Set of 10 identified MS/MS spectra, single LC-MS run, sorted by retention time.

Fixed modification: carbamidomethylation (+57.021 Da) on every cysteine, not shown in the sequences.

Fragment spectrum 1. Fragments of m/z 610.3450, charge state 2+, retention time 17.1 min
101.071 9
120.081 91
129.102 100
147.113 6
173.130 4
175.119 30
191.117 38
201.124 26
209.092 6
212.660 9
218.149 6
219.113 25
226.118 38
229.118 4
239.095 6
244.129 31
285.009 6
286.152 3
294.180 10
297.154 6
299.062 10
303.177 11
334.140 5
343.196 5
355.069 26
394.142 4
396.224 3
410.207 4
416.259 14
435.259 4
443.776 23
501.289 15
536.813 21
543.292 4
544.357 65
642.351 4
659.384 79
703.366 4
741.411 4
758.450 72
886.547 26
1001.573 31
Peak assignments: 175.119: y1+ +R; 303.177: y2+ +Q; 416.259: y3+ +L; 544.357: y4+ +K; 659.384: y5+ +D; 758.450: y6+ +V; 886.547: y7+ +K; 443.776: y7++; 1001.573: y8+ +D; 501.289: y8++; 536.813: y9++ +A; 219.113: b2+ +FA; 334.140: b3+ +D; 286.152: y2-NH3+; 642.351: y5-NH3+; 435.259: y7-NH3++; 543.292: b5-H2O+; 191.117: a2+; 244.129: DK internal; 343.196: DKV internal; 101.071: immonium Q; 120.081: immonium F
Likeliest peptide: FADKVDKLQR
Estimated probability: 99%
Modified residues: none
Matched intensity: 68%
Measured neutral mass: 1218.675 Da
Residues whose order the peaks leave open: none

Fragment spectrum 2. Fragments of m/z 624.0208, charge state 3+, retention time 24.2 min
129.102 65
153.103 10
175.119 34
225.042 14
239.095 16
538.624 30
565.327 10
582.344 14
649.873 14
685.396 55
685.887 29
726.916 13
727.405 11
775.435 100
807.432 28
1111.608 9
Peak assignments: 175.119: y1+ +R; 582.344: y5+; 649.873: y13++; 685.396: y14++ +A; 807.432: y16++ +PM[+15.9949]; 538.624: y16+++; 129.102: b2++ +KK; 565.327: y5-NH3+; 775.435: y16-CH4SO++
Likeliest peptide: KKPM[+15.9949]AGFIAGVTAPPGRR
Estimated probability: 90%
Modified residues: oxidation on M4
Matched intensity: 77%
Measured neutral mass: 1869.041 Da
Residues whose order the peaks leave open: P3-M4, G6-A13, P14-R17

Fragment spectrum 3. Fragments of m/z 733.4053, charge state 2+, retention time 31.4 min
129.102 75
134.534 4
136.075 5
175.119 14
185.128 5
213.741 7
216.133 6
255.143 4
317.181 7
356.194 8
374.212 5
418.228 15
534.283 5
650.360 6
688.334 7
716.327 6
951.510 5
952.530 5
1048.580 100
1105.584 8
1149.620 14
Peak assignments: 175.119: y1+ +R; 374.212: y3+ +AQ; 650.360: y5+ +YL; 951.510: y8+ +TSL; 1048.580: y9+ +P; 1149.620: y10+ +T; 317.181: b3+ +TSK; 418.228: b4+ +T; 185.128: LA internal; 216.133: SK internal; 136.075: immonium Y
Likeliest peptide: TSKTPTSLYLAQR
Estimated probability: 99%
Modified residues: none
Matched intensity: 59%
Measured neutral mass: 1464.796 Da
Residues whose order the peaks leave open: T1-K3, T6-L8, Y9-L10, A11-Q12

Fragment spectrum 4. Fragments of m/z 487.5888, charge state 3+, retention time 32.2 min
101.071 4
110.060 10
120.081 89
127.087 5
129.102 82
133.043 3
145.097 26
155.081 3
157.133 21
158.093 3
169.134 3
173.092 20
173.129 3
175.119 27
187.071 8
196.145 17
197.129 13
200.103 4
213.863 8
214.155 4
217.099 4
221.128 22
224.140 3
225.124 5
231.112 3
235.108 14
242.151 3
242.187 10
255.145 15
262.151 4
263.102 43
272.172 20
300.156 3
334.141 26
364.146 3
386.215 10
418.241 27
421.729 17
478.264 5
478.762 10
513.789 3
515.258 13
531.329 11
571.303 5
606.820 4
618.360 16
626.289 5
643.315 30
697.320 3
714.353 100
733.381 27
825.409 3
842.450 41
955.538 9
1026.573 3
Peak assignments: 175.119: y1+ +R; 272.172: y2+ +P; 386.215: y3+ +N; 515.258: y4+ +E; 643.315: y5+ +Q; 714.353: y6+ +A; 842.450: y7+ +K; 421.729: y7++; 955.538: y8+ +L; 1026.573: y9+ +A; 513.789: y9++; 571.303: y10++ +D; 173.092: b2+ +AT; 158.093: y1-NH3+; 255.145: y2-NH3+; 626.289: y5-NH3+; 155.081: b2-H2O+; 145.097: a2+; 187.071: DA internal; 200.103: AQ internal; 235.108: FD-CO internal; 242.187: LK internal; 263.102: FD internal; 300.156: DAL internal; 334.141: FDA internal; 101.071: immonium Q; 120.081: immonium F
Likeliest peptide: ATFDALKAQENPR
Estimated probability: 99%
Modified residues: none
Matched intensity: 63%
Measured neutral mass: 1459.745 Da
Residues whose order the peaks leave open: A1-T2

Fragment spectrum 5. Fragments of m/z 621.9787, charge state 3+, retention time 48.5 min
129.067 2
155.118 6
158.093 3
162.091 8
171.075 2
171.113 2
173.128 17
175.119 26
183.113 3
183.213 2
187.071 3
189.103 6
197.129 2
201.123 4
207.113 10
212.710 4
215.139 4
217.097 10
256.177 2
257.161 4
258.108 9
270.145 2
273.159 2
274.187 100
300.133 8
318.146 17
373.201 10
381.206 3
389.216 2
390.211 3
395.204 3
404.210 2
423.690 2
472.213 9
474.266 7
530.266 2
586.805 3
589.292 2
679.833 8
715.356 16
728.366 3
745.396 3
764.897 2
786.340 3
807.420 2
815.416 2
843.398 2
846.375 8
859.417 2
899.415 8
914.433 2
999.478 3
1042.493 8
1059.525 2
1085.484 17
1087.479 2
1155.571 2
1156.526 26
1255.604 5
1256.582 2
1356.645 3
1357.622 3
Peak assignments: 175.119: y1+ +R; 274.187: y2+ +V; 389.216: y3+ +D; 273.159: y4++ +R; 745.396: y6+ +AE; 373.201: y6++; 1059.525: y10+; 530.266: y10++; 586.805: y11++ +L; 679.833: y13++ +GE; 715.356: y14++ +A; 764.897: y15++ +V; 815.416: y16++ +T; 158.093: y1-NH3+; 256.177: y2-H2O+; 257.161: y2-NH3+; 728.366: y6-NH3+; 843.398: y7-NH3+; 914.433: y8-NH3+; 1042.493: y10-NH3+; 1155.571: y11-NH3+; 217.097: b2-H2O+; 318.146: b3-H2O+; 207.113: a2+; 129.067: AG internal; 171.113: VA internal; 173.128: TV-CO internal; 183.113: TV-H2O internal; 187.071: GE internal; 201.123: TV internal; 258.108: AGE internal; 472.213: DAER internal
Likeliest peptide: FSTVAGELGAADAERDVR
Estimated probability: 99%
Modified residues: none
Matched intensity: 66%
Measured neutral mass: 1862.914 Da
Residues whose order the peaks leave open: F1-S2, G6-E7, G9-D12, A13-E14

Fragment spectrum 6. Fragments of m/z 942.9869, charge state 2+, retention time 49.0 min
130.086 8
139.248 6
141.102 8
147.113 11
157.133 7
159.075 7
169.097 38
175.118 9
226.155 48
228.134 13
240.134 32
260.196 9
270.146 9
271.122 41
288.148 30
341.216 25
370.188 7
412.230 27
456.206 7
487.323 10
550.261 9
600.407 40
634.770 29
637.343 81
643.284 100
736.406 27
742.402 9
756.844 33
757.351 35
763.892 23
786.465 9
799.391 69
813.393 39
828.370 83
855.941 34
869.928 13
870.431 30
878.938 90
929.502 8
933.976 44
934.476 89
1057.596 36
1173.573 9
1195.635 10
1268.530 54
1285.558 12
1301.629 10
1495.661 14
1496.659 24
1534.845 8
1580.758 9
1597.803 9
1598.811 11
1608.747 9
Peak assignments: 147.113: y1+ +K; 260.196: y2+ +I; 487.323: y4+ +NL; 600.407: y5+ +I; 786.465: y7+ +AD; 1057.596: y9+ +RD; 1597.803: y13+; 288.148: b2+ +MR; 828.370: b6+; 1285.558: b10+; 643.284: b10++; 756.844: b12++ +IN; 813.393: b13++ +L; 869.928: b14++ +I; 130.086: y1-NH3+; 271.122: b2-NH3+; 370.188: b3-NH3+; 1268.530: b10-NH3+; 634.770: b10-NH3++; 1495.661: b12-NH3+; 1608.747: b13-NH3+; 933.976: prec-H2O++; 934.476: prec-NH3++; 228.134: IN internal; 341.216: INL internal; 757.351: b12++ M+1; 1496.659: b12-NH3+ M+1; 1598.811: y13+ M+1
Likeliest peptide: MRVYYDRDADINLIK
Estimated probability: 99%
Modified residues: none
Matched intensity: 57%
Measured neutral mass: 1883.959 Da
Residues whose order the peaks leave open: M1-R2, V3-D6, R7-D8, A9-D10

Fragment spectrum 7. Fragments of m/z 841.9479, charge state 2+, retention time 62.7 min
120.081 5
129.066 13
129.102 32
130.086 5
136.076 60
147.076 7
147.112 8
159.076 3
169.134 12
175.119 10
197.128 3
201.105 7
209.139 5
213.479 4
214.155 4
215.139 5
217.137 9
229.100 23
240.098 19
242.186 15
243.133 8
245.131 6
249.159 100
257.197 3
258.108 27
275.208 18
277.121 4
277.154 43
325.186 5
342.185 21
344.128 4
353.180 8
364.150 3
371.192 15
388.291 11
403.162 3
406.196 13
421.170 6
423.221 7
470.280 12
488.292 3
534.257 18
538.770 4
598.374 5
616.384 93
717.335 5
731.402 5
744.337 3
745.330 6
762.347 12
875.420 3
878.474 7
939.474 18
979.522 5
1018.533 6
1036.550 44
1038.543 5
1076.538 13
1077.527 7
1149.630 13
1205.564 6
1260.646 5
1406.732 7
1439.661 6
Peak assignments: 147.112: y1+ +K; 275.208: y2+ +K; 388.291: y3+ +L; 616.384: y5+ +PM; 878.474: y7+ +FD; 979.522: y8+ +T; 1036.550: y9+ +G; 1149.630: y10+ +I; 1406.732: y12+ +EQ; 277.154: b2+ +YI; 406.196: b3+ +E; 534.257: b4+ +Q; 129.102: y1-H2O+; 130.086: y1-NH3+; 257.197: y2-H2O+; 1018.533: y9-H2O+; 249.159: a2+; 159.076: GT internal; 201.105: PM-CO internal; 215.139: IE-CO internal; 217.137: ML-CO internal; 229.100: PM internal; 240.098: EQ-H2O internal; 242.186: LK internal; 243.133: IE internal; 245.131: ML internal; 258.108: EQ internal; 342.185: PML internal; 344.128: DPM internal; 353.180: IEQ-H2O internal; 364.150: TFD internal; 371.192: IEQ internal; 421.170: GTFD internal; 470.280: PMLK internal; 120.081: immonium F; 136.076: immonium Y
Likeliest peptide: YIEQIGTFDPMLKK
Estimated probability: 99%
Modified residues: none
Matched intensity: 79%
Measured neutral mass: 1681.881 Da
Residues whose order the peaks leave open: Y1-I2, F8-D9, P10-M11

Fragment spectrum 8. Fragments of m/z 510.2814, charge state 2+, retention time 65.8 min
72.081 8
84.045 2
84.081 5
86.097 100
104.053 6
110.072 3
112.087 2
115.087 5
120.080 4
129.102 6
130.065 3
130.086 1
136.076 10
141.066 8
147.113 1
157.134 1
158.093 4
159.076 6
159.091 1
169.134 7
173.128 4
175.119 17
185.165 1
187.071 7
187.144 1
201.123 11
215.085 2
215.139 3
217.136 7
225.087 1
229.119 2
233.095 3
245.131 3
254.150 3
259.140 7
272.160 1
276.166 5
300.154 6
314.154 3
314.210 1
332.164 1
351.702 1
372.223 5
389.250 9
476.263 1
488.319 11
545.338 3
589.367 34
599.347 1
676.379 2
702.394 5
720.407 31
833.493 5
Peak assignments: 175.119: y1+ +R; 276.166: y2+ +T; 389.250: y3+ +L; 488.319: y4+ +V; 589.367: y5+ +T; 720.407: y6+ +M; 833.493: y7+ +I; 187.071: b2+ +AD; 300.154: b3+ +I; 158.093: y1-NH3+; 259.140: y2-NH3+; 372.223: y3-NH3+; 702.394: y6-H2O+; 351.702: y6-H2O++; 159.076: a2+; 272.160: a3+; 173.128: TV-CO internal; 187.144: LT-CO internal; 201.123: TV internal; 215.085: MT-H2O internal; 215.139: LT internal; 217.136: IM-CO internal; 229.119: DI internal; 233.095: MT internal; 245.131: IM internal; 314.154: MTV-H2O internal; 314.210: TVL internal; 332.164: MTV internal; 72.081: immonium V; 86.097: immonium L/I; 104.053: immonium M; 112.087: immonium R-NH3
Likeliest peptide: ADIMTVLTR
Estimated probability: 99%
Modified residues: none
Matched intensity: 81%
Measured neutral mass: 1018.548 Da
Residues whose order the peaks leave open: A1-D2

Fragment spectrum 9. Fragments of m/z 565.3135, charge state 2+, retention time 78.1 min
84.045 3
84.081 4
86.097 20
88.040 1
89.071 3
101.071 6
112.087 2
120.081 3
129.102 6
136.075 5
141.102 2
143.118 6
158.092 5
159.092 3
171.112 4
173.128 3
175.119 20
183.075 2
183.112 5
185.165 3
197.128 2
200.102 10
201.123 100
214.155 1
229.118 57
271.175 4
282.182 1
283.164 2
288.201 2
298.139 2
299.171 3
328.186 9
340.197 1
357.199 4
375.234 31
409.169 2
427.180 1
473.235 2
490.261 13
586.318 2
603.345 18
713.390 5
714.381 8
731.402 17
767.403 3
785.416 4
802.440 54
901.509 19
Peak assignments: 175.119: y1+ +R; 288.201: y2+ +L; 375.234: y3+ +S; 490.261: y4+ +D; 603.345: y5+ +L; 731.402: y6+ +Q; 802.440: y7+ +A; 901.509: y8+ +V; 229.118: b2+ +DL; 328.186: b3+ +V; 158.092: y1-NH3+; 271.175: y2-NH3+; 473.235: y4-NH3+; 586.318: y5-NH3+; 713.390: y6-H2O+; 714.381: y6-NH3+; 357.199: y6-H2O++; 785.416: y7-NH3+; 88.040: a1+; 201.123: a2+; 143.118: VA-CO internal; 171.112: VA internal; 200.102: AQ internal; 299.171: VAQ internal; 84.045: immonium Q-NH3; 86.097: immonium L/I; 101.071: immonium Q; 112.087: immonium R-NH3
Likeliest peptide: DLVAQLDSLR
Estimated probability: 99%
Modified residues: none
Matched intensity: 89%
Measured neutral mass: 1128.612 Da
Residues whose order the peaks leave open: D1-L2

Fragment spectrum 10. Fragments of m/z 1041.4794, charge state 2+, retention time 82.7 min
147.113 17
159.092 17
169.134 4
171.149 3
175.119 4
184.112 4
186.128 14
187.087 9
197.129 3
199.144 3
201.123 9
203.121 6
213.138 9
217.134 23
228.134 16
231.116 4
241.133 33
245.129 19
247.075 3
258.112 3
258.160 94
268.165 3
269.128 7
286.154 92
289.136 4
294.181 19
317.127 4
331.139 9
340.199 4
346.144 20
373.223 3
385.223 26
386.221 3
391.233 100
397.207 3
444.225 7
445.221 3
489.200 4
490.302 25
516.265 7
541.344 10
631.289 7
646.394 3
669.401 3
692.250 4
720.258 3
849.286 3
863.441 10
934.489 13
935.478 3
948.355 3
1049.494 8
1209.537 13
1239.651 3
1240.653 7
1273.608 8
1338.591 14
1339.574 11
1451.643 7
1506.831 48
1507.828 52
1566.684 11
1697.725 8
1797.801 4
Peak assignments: 147.113: y1+ +K; 294.181: y2+ +F; 391.233: y3+ +P; 490.302: y4+ +V; 646.394: y6+ +GV; 863.441: y8+ +GC; 934.489: y9+ +A; 1049.494: y10+ +D; 1209.537: y11+ +C; 1338.591: y12+ +E; 1451.643: y13+ +I; 1566.684: y14+ +D; 1697.725: y15+ +M; 286.154: b2+ +WV; 385.223: b3+ +V; 516.265: b4+ +M; 631.289: b5+ +D; 373.223: y3-H2O+; 258.160: a2+; 169.134: VP-CO internal; 171.149: VV-CO internal; 197.129: VP internal; 199.144: VV internal; 203.121: VM-CO internal; 217.134: PF-CO internal; 231.116: VM internal; 245.129: PF internal; 247.075: MD internal; 317.127: CGV internal; 346.144: VMD internal; 489.200: MDIE internal; 159.092: immonium W
Likeliest peptide: WVVMDIECDAGCGVVPFK
Estimated probability: 99%
Modified residues: only the fixed ones
Matched intensity: 66%
Measured neutral mass: 2080.944 Da
Residues whose order the peaks leave open: W1-V2, G11-C12, G13-V14

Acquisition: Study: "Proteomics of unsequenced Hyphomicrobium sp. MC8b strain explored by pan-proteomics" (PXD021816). The analysed material came from Hyphomicrobium sp. MC8b. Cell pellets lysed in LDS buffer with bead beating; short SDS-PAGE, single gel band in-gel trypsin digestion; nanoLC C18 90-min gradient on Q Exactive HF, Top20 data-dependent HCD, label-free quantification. Sample details: strain: MC8b; material: cells; medium: mineral minimal medium; time: exponential phase; genome: PRJEB40967. Proteolysis was carried out with trypsin. The spectra were recorded on Q Exactive HF.